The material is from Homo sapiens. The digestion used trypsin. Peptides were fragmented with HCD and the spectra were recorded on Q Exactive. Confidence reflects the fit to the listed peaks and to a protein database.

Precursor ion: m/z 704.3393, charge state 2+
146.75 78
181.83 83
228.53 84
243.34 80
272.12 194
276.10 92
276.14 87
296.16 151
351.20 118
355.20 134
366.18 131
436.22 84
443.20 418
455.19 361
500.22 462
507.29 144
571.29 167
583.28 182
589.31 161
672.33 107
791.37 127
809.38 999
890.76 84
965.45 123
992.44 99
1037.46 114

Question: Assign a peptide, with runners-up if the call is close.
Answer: {"(-17.03)-QLAM(+15.99)GVPEKPHSD": "confident"}

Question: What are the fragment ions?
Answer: 809.38 y7, 500.22 b5, 443.20 b4, 455.19 y4, 583.28 y5, 296.16 b3, 355.20 internal PEK, 791.37 y7-H2O, 965.45 y9, 276.10 internal AM(+15.99)G, 436.22 b5-CH4SO

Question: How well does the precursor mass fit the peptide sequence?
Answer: Theoretical m/z 704.3323; mass error +10.0 ppm.